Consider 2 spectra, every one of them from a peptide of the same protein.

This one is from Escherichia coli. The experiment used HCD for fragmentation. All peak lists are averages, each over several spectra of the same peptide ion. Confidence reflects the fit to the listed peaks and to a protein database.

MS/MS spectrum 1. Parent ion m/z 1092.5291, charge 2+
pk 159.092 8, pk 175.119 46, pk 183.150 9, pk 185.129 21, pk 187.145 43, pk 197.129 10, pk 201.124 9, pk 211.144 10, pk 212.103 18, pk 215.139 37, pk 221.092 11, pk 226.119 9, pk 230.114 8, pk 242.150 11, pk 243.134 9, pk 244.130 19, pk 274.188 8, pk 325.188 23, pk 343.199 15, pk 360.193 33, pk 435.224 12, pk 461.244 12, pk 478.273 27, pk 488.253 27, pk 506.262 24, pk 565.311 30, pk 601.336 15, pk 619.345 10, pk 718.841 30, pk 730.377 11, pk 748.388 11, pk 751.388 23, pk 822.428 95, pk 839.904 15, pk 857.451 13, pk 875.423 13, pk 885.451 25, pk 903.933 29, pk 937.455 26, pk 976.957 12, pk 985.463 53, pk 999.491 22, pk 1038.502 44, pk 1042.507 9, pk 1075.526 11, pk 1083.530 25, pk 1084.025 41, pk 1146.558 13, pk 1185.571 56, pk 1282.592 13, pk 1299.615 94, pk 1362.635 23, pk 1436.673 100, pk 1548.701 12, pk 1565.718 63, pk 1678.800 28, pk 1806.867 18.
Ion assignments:
y1 +R: 175.119
y2 +V: 274.188
y4 +GF: 478.273
y5 +S: 565.311
y6 +W: 751.388
y7 +A: 822.428
y8 +D: 937.455
y9 +T: 1038.502
y10 +F: 1185.571
y11 +N: 1299.615
y12 +H: 1436.673
y12++: 718.841
y13 +E: 1565.718
y14 +L: 1678.800
y14++: 839.904
y15++ +A: 875.423
y16 +G: 1806.867
y16++: 903.933
y17++ +Y: 985.463
b2 +TL: 215.139
b4 +YG: 435.224
b5 +A: 506.262
b6 +L: 619.345
b7 +E: 748.388
b8 +H: 885.451
b9 +N: 999.491
b10 +F: 1146.558
b12 +TD: 1362.635
y11-NH3: 1282.592
y13-NH3: 1548.701
y17-NH3++: 976.957
b2-H2O: 197.129
b3-H2O: 360.193
b5-H2O: 488.253
b6-H2O: 601.336
b7-H2O: 730.377
a2: 187.145
a8: 857.451
precursor-H2O++: 1083.530
precursor-NH3++: 1084.025
int AL: 185.129
int YG: 221.092
int GAL: 242.150
int LE: 243.134
imm W: 159.092
Call: TLYGALEHNFTDAWSGFVR
Probability correct: 0.99

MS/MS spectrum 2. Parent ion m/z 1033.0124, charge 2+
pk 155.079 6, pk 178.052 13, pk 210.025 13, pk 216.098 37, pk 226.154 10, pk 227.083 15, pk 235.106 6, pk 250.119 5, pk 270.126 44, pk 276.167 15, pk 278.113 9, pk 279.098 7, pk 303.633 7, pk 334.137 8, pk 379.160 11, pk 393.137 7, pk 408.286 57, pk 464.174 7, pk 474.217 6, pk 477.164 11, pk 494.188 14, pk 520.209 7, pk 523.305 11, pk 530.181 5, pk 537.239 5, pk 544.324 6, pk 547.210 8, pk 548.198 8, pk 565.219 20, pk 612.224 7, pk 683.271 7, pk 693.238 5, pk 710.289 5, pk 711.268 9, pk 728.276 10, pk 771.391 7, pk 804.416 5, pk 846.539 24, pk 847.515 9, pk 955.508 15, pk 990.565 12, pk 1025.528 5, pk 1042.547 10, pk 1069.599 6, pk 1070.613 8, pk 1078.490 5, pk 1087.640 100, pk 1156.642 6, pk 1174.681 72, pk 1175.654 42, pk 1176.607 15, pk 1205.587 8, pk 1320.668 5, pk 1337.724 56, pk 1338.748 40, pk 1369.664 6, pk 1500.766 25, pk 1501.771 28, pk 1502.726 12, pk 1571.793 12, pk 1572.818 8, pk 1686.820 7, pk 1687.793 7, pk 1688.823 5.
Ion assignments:
y3 +TRK(+4.03): 408.286
y4 +D: 523.305
y7 +PLL: 846.539
y9 +GS: 990.565
y10 +P: 1087.640
y10++: 544.324
y11 +S: 1174.681
y12 +Y: 1337.724
y13 +Y: 1500.766
y14 +A: 1571.793
y15 +D: 1686.820
b2 +TN: 216.098
b3 +Y: 379.160
b4 +D: 494.188
b5 +A: 565.219
b6 +Y: 728.276
y10-H2O: 1069.599
y10-NH3: 1070.613
y11-H2O: 1156.642
y12-NH3: 1320.668
b4-NH3: 477.164
b5-H2O: 547.210
b5-NH3: 548.198
b6-H2O: 710.289
b6-NH3: 711.268
int PG: 155.079
int AY: 235.106
int NY-CO: 250.119
int NY: 278.113
int YD: 279.098
int NYD: 393.137
int NYDA: 464.174
y12 isotope: 1338.748
y13 isotope: 1501.771
y14 isotope: 1572.818
Call: TNYDAYYSPGSPLLDTRK(+4.03)
Probability correct: 0.99

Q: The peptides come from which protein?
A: Vitamin B12 transporter BtuB (btuB, P06129).

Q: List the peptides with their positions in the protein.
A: TLYGALEHNFTDAWSGFVR (221-239), TNYDAYYSPGSPLLDTRK (247-264).

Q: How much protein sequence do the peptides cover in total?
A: Covered: 37 of 614 residues = 6%.